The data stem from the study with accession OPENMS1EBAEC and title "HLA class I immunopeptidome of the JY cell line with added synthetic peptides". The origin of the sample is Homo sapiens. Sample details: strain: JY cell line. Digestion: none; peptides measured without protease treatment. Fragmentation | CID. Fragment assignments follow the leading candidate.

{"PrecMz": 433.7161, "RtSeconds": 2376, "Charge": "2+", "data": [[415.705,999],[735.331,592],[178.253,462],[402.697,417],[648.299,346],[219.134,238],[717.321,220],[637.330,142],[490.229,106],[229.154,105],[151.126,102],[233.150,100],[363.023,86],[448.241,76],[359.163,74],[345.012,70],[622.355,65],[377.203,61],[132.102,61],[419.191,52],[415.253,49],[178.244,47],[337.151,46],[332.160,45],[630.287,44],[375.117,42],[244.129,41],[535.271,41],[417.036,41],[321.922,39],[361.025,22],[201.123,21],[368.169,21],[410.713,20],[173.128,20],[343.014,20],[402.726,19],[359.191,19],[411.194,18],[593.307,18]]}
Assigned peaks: 132.102 [y1 +L] | 219.134 [y2 +S] | 377.203 [y4 +GT] | 448.241 [y5 +A] | 535.271 [y6 +S] | 332.160 [b3 +YPA] | 419.191 [b4 +S] | 490.229 [b5 +A] | 648.299 [b7 +GT] | 735.331 [b8 +S] | 201.123 [y2-H2O] | 359.191 [y4-H2O] | 630.287 [b7-H2O] | 717.321 [b8-H2O]
Peptide call: YPASAGTSL
Confidence: very high, 98%
Runners-up: none close
Modifications: none; Elemental formula: C38H59N9O14; Error: -0.6 ppm; Cleavages seen: 5 of 8; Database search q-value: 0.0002; Organism: Homo sapiens; Precursor neutral mass: 865.418 Da; Stretches of unproven order: Y1-A3, G6-T7